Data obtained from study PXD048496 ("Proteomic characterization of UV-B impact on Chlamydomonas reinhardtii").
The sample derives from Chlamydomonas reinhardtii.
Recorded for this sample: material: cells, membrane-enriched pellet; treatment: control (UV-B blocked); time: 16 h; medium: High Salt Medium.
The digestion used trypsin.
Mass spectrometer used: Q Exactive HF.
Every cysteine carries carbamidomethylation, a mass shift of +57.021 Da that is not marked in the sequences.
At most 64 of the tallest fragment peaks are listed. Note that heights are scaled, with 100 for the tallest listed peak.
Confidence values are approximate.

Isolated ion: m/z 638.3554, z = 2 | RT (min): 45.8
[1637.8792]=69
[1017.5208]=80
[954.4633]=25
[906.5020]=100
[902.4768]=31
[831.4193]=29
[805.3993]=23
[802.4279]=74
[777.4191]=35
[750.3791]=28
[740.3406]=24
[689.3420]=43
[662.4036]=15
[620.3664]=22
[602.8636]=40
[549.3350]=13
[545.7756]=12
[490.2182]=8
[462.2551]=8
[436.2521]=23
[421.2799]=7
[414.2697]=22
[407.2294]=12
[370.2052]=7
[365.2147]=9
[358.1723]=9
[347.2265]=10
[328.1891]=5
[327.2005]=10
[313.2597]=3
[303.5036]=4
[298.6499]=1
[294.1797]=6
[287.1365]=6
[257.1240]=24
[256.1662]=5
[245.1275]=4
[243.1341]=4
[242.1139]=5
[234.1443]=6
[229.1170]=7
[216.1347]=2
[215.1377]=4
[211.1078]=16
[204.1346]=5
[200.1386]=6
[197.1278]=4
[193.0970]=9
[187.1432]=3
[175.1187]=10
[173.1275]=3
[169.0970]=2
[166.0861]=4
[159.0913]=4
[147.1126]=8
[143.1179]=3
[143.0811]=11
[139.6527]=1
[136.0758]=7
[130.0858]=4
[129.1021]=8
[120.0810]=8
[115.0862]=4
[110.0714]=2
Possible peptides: {"AANLSQAAIAAFK": 0.99}
Molecular formula: C57H94N16O17
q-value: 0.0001
Residues the ladder does not order: S5-A7
Matched peaks: 115.09 a2, 120.08 Imm-F, 129.10 y1-18, 130.09 y1-17, 143.08 b2, 147.11 y1, 256.17 int AAI, 257.12 b3, 294.18 y2, 327.20 int AAIA, 358.17 int SQAA, 365.21 y3, 370.21 b4, 436.25 y4, 549.34 y5, 620.37 y6, 802.43 y8-17, 906.50 y9